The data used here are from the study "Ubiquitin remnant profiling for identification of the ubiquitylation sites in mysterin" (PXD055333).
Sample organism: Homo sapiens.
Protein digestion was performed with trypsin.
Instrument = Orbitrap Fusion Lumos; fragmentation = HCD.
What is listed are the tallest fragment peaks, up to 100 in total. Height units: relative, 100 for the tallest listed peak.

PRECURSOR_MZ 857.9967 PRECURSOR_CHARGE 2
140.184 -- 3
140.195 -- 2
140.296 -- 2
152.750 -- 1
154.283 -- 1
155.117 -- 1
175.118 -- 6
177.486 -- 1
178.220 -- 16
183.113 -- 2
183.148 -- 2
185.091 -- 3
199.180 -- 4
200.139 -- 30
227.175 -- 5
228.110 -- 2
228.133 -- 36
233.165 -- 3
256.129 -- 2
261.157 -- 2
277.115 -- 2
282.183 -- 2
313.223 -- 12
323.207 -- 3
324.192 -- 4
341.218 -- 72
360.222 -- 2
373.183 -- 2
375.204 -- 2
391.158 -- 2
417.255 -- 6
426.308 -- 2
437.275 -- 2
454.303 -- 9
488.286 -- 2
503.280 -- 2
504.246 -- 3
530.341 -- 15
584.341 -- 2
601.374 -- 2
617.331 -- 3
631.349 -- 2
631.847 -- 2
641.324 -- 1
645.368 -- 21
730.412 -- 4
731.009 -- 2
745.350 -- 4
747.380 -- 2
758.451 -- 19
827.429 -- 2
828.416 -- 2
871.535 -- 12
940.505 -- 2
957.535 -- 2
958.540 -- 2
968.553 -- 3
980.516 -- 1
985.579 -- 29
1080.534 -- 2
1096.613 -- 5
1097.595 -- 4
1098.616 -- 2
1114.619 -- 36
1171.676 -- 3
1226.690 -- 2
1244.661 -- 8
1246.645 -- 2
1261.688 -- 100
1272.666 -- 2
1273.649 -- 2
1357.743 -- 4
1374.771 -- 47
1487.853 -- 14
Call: NLLIFENLIDLK(+114.04)R, probability 99%
Chemical formula: C78H131N21O22; Theoretical neutral mass: 1713.9778 Da; Intensity explained: 87%; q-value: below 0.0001; Protein: DNA-dependent protein kinase catalytic subunit (PRKDC, P78527); Position in protein: 1974-1986; Precursor neutral mass: 1713.979 Da
Assignments:
y1 175.12
internal LL-CO 199.18
a2 200.14
internal LL 227.18
b2 228.13
internal IF-CO 233.17
internal IF 261.16
a3 313.22
b3-H2O 323.21
b3-NH3 324.19
b3 341.22
internal FEN 391.16
y2 417.26
a4 426.31
b4-NH3 437.28
b4 454.30
internal IFEN 504.25
y3 530.34
b5-NH3 584.34
b5 601.37
y9++ 631.35
y9++ M+1 631.85
y4 645.37
b6 730.41
y5 758.45
b7-NH3 827.43
y6 871.54
b8-NH3 940.51
b8 957.54
b8 M+1 958.54
y7-NH3 968.55
y7 985.58
y8-H2O 1096.61
y8-NH3 1097.60
y8 1114.62
y9-NH3 1244.66
y9 1261.69
y10-NH3 1357.74
y10 1374.77
y11 1487.85